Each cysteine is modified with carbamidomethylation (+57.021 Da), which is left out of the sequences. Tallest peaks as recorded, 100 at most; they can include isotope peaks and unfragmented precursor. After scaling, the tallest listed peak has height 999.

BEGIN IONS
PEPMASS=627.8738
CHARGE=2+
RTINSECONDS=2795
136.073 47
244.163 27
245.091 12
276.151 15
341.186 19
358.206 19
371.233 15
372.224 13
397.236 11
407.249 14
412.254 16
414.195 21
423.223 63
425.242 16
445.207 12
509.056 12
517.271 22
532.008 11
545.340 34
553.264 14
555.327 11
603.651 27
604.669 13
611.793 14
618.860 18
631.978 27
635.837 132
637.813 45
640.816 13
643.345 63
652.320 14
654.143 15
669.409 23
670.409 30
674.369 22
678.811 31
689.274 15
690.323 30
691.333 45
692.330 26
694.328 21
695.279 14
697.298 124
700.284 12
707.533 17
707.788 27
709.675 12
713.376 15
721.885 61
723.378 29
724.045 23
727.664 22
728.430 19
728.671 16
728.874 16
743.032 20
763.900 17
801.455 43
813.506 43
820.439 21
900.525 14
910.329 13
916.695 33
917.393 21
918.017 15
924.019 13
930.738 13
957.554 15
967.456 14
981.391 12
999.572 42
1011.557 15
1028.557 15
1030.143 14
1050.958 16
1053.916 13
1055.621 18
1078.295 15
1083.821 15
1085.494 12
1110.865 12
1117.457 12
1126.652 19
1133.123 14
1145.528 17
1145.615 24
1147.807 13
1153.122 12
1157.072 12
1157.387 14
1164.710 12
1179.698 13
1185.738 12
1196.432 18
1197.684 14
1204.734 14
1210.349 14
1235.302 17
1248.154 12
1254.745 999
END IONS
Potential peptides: {"KAVDLGLTVNPK": "90%"}
Formula: C56H99N15O17; Monoisotopic mass: 1253.7343 Da; Mass error: -1.0 ppm; Explained intensity: 36%; Bond coverage: 5 of 11; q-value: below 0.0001; Observed mass: 1253.733 Da; Stretches of unproven order: V3-L5, G6-V9, P11-K12
Labelled peaks: 244.163 = y(2), 358.206 = y(3), 728.430 = y(7), 1055.621 = y(10), 1126.652 = y(11), 341.186 = y(3)-NH3, 412.254 = y(8)-H2O++, 618.860 = precursor-H2O++, 1254.745 = precursor

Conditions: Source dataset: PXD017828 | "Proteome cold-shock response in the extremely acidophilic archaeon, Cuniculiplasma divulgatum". Sampled organism(s): Cuniculiplasma divulgatum. The sample was digested using trypsin.